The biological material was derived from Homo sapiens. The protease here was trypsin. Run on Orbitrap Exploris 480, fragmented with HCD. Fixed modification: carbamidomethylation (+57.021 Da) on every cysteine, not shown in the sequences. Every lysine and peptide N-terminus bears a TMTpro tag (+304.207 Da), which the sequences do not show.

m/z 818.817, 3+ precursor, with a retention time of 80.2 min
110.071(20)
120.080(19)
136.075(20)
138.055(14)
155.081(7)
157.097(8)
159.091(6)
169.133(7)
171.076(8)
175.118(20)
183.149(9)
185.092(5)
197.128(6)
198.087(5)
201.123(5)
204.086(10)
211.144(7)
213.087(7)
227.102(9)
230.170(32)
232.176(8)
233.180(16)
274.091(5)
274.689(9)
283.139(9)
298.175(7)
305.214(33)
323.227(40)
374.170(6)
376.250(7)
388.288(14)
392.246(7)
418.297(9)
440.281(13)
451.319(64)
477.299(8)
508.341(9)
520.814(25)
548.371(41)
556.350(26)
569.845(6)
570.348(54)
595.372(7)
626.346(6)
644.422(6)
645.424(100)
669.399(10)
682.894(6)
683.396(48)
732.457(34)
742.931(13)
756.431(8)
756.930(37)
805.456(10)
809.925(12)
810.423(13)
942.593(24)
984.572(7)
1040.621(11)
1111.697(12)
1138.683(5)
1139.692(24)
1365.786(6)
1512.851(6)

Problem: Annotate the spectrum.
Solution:
imm F 120.080
int. SP-28 157.097
int. VP-28 169.133
int. PL-28 183.149
int. SP 185.092
int. VP 197.128
int. LS 201.123
int. PL 211.144
int. PE 227.102
y2^2 274.689
int. PLS 298.175
whole tag 305.214
int. PEF 374.170
b1 392.246
y1 451.319
b3^2 477.299
b4^2 520.814
y2 548.371
b5^2 570.348
y3 645.424
b7^2 683.396
y4 732.457
b8^2 756.930
b9^2 805.456
y6 942.593
b4 1040.621
a5 1111.697
b5 1139.692
b7 1365.786
b8 1512.851

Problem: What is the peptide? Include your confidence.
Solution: SKESVPEFPLSPPK (secure)